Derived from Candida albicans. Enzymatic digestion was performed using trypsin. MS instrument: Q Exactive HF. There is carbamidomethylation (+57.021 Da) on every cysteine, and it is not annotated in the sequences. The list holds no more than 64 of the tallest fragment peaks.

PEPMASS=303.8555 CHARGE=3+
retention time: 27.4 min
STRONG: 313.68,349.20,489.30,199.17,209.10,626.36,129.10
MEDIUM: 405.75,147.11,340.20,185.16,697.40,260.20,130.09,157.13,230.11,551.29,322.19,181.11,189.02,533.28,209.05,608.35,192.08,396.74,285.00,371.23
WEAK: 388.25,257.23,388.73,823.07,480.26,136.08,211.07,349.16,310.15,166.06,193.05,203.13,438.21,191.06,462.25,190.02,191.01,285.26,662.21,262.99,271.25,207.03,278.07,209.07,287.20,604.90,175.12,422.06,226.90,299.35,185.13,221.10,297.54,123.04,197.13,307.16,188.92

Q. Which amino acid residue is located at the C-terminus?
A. K = lysine.

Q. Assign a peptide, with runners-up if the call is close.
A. VLAHTQIK
Est. probability: 99%

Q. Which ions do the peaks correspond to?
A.
  129.10 y1-H2O
  130.09 y1-NH3
  147.11 y1
  157.13 LA-CO internal
  181.11 AH-CO internal
  185.13 LA internal
  185.16 a2
  209.10 AH internal
  230.11 TQ internal
  260.20 y2
  310.15 AHT internal
  313.68 y5 2+
  322.19 LAH internal
  340.20 y6-H2O 2+
  349.20 y6 2+
  371.23 y3-NH3
  388.25 y3
  396.74 y7-H2O 2+
  405.75 y7 2+
  438.21 AHTQ internal
  480.26 HTQI internal
  489.30 y4
  608.35 y5-H2O
  626.36 y5
  697.40 y6